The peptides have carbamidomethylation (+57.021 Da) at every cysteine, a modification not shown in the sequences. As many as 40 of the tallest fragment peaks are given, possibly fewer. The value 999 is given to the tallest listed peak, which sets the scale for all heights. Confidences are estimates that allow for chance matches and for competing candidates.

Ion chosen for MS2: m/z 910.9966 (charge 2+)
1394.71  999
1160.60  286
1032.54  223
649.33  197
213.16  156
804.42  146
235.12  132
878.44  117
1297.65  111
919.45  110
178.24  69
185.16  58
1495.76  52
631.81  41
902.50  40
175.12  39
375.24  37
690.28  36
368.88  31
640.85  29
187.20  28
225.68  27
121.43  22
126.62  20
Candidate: VLLTPHQLDAASAESLR
Certainty: 99%
PTMs: none | Chemical formula: C79H133N23O26 | Monoisotopic mass: 1819.9792 Da | Matched intensity: 85% | Backbone bonds with an ion: 10 of 16 | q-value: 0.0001 | Taxon: Trichoplusia ni | Measured neutral mass: 1819.979 Da | Order taken from the database: V1-L2, A10-E14, S15-L16
Interpreted peaks: 175.12 = y1; 375.24 = y3; 804.42 = y8; 919.45 = y9; 1032.54 = y10; 1160.60 = y11; 1297.65 = y12; 649.33 = y12²⁺; 1394.71 = y13; 1495.76 = y14; 213.16 = b2; 185.16 = a2; 235.12 = int. PH

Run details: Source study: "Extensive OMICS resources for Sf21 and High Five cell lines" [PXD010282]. Organisms in this study: Spodoptera frugiperda and Trichoplusia ni. Sample conditions: strain: High Five; material: cells; extract: tryptic peptides, high pH reversed-phase prefractionated; method: MaxQuant Andromeda peak list, HCD FTMS. Protein digestion was performed with trypsin. The software merged each recognised isotope cluster into one peak at charge 1.